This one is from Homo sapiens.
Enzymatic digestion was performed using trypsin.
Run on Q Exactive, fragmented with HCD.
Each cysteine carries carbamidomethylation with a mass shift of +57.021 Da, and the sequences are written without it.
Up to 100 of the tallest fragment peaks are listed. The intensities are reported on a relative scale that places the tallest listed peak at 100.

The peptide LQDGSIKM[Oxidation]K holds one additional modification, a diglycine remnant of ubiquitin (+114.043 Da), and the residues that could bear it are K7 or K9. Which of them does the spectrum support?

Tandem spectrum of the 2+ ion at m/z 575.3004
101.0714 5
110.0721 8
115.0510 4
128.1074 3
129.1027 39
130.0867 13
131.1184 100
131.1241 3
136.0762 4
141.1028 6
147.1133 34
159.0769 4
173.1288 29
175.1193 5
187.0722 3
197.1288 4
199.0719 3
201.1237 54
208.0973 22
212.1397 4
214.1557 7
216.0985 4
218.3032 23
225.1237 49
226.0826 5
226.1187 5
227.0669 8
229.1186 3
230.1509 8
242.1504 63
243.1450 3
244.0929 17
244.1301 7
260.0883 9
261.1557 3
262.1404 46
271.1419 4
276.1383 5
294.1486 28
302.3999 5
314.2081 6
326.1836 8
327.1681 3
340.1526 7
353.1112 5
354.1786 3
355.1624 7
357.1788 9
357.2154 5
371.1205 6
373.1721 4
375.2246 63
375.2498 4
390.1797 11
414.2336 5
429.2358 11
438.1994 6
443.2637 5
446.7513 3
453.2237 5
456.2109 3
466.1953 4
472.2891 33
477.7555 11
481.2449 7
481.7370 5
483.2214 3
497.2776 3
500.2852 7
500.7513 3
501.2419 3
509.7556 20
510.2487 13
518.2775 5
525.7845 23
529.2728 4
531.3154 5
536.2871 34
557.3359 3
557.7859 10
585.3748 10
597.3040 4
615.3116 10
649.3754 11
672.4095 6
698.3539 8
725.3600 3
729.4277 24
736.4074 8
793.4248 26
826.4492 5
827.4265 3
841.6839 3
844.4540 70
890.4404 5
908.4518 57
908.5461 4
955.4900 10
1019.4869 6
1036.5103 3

The modification is located at K7, i.e. LQDGSIK[GG]M[Oxidation]K. The site that agrees with y1 at 147.1133 and y2 at 294.1486 is K7 and not K9.

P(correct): 99%
Identified fragments: y7-CH4SO = 844.45, b2 = 242.15, y7 = 908.45, b2-NH3 = 225.12, y1-H2O = 129.10, y1 = 147.11, y3 = 536.29, y3-CH4SO = 472.29, y2 = 294.15, y6 = 793.42, y6-CH4SO = 729.43, y8-H2O^2+ = 509.76, y8-NH3^2+ = 510.25, y1-NH3 = 130.09, y4 = 649.38, y4-CH4SO = 585.37, b3 = 357.18, DGS internal = 260.09, y5 = 736.41, y2-CH4SO = 230.15, a2 = 214.16, GSIK[GG] internal = 500.29, b3-NH3 = 340.15, y5-CH4SO = 672.41, y8-NH3 = 1019.49, y3-H2O = 518.28, Q immonium = 101.07, y2-H2O = 276.14, SIK[GG] internal = 443.26, y7-H2O = 890.44, DGSI internal = 373.17, b5-H2O = 483.22, y8 = 1036.51